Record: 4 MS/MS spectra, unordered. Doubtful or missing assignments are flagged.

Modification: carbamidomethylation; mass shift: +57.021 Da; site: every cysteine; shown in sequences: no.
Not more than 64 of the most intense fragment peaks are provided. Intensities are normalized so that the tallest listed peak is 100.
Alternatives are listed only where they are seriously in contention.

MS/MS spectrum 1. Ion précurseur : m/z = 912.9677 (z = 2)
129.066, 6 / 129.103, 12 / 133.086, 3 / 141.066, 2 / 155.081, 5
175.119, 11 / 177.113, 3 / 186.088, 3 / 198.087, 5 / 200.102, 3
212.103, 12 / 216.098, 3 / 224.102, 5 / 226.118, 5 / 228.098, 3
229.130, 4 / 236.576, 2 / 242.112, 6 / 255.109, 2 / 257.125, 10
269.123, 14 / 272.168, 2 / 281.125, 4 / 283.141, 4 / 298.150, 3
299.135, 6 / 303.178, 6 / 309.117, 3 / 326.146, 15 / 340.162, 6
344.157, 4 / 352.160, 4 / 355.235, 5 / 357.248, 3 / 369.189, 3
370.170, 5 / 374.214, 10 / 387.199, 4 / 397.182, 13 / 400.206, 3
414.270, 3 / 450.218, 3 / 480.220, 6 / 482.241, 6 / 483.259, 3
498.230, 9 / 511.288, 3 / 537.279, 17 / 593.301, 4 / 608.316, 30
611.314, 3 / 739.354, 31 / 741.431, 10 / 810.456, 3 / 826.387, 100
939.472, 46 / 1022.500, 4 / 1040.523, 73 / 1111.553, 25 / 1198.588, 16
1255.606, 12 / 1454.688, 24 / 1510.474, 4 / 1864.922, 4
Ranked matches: {"(+43.01)-KAKAGAGSATLSMAYAGAR": "90%"}
Calculated mass: 1823.9312 Da | Error: -5.7 ppm
Ion assignments: 129.066 [internal-AG] | 175.119 [y1] | 186.088 [internal-GAG] | 198.087 [internal-AGS-H2O] | 200.102 [internal-AGA] | 216.098 [internal-AGS] | 226.118 [b2-NH3] | 229.130 [y2-NH3] | 257.125 [internal-AGAG] | 303.178 [y3] | 374.214 [y4] | 537.279 [y5] | 608.316 [y6] | 739.354 [y7] | 826.387 [y8] | 939.472 [y9] | 1022.500 [y10-H2O] | 1040.523 [y10] | 1111.553 [y11] | 1198.588 [y12] | 1255.606 [y13]

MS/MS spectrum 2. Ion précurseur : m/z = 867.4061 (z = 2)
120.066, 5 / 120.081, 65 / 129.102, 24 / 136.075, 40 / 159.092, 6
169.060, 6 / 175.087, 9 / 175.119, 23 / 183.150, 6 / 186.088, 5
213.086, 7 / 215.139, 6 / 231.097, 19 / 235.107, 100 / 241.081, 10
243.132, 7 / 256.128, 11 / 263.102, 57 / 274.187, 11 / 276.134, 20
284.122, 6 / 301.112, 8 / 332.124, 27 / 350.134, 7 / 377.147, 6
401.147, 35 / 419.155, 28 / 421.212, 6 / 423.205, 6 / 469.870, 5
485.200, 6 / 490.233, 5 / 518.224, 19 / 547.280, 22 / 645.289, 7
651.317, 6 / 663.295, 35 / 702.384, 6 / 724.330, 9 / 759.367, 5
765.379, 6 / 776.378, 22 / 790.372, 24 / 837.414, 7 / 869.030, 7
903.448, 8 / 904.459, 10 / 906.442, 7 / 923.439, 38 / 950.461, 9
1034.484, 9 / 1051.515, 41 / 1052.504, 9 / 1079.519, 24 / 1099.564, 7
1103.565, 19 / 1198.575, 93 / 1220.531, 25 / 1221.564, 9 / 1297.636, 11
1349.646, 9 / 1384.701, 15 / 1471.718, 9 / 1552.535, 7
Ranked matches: {"DFSSVFQFLREEET": "99%"}
Calculated mass: 1732.7944 Da | Error: +1.9 ppm
Ion assignments: 120.066 [y1] | 120.081 [Imm-F] | 231.097 [y2-H2O] | 235.107 [a2] | 263.102 [b2] | 276.134 [internal-FQ] | 332.124 [b3-H2O] | 350.134 [b3] | 419.155 [b4-H2O] | 421.212 [internal-FSSV] | 423.205 [internal-FQF] | 518.224 [b5-H2O] | 645.289 [y5-H2O] | 663.295 [y5] | 776.378 [y6] | 923.439 [y7] | 1034.484 [y8-NH3] | 1051.515 [y8] | 1198.575 [y9] | 1297.636 [y10] | 1384.701 [y11] | 1471.718 [y12]

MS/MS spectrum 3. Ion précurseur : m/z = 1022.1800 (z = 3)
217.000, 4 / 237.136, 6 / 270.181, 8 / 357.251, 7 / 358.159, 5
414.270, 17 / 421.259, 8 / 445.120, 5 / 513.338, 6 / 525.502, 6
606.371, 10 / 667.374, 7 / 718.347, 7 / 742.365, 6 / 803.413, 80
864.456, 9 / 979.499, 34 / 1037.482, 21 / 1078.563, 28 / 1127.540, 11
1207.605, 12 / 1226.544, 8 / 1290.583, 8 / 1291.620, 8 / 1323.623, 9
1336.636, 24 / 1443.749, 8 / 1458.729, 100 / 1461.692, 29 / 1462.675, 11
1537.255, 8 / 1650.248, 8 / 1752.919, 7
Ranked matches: {"RSSFSQ(+0.98)HARTSGRVAVEEVDEEGKFVR": "60%", "RSSFSQHARTSGRVAVEEVDEEGKFVR selected as M+1": "30%"}
Ion assignments for the first candidate: 270.181 [internal-VAV] | 421.259 [y3] | 606.371 [y5] | 718.347 [y12++] | 803.413 [y14++] | 864.456 [y7] | 979.499 [y8] | 1078.563 [y9] | 1207.605 [y10] | 1336.636 [y11]

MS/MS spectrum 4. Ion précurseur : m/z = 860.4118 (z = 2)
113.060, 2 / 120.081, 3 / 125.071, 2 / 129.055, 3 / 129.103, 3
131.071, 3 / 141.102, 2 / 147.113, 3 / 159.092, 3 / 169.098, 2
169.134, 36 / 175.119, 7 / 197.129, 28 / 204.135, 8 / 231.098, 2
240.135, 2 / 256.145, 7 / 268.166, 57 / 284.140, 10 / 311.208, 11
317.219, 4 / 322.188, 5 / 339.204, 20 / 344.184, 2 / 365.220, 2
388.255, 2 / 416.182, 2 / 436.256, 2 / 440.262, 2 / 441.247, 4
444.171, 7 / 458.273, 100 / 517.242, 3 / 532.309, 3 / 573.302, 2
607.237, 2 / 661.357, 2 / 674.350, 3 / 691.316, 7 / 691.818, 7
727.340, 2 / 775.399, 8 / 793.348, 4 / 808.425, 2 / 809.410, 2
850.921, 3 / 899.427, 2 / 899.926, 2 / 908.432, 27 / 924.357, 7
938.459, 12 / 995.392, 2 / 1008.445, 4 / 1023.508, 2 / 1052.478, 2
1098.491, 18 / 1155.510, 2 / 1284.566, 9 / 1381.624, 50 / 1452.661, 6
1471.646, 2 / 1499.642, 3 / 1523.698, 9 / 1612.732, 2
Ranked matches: {"PVAAPWCYTTDPSVR": "99%"}
Calculated mass: 1718.8086 Da | Error: +0.2 ppm
Ion assignments: 141.102 [internal-AP-CO] | 159.092 [Imm-W] | 169.098 [internal-AP] | 169.134 [a2] | 175.119 [y1] | 197.129 [b2] | 240.135 [internal-AAP] | 256.145 [internal-PW-CO] | 268.166 [b3] | 284.140 [internal-PW] | 311.208 [a4] | 339.204 [b4] | 436.256 [b5] | 440.262 [y4-H2O] | 441.247 [y4-NH3] | 444.171 [internal-PWC] | 458.273 [y4] | 573.302 [y5] | 607.237 [internal-PWCY] | 674.350 [y6] | 691.316 [y11++] | 691.818 [y11++ iso1] | 775.399 [y7] | 938.459 [y8] | 1098.491 [y9] | 1284.566 [y10] | 1381.624 [y11] | 1452.661 [y12] | 1523.698 [y13]

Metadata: Species of origin: Homo sapiens. Fragmentation type: HCD.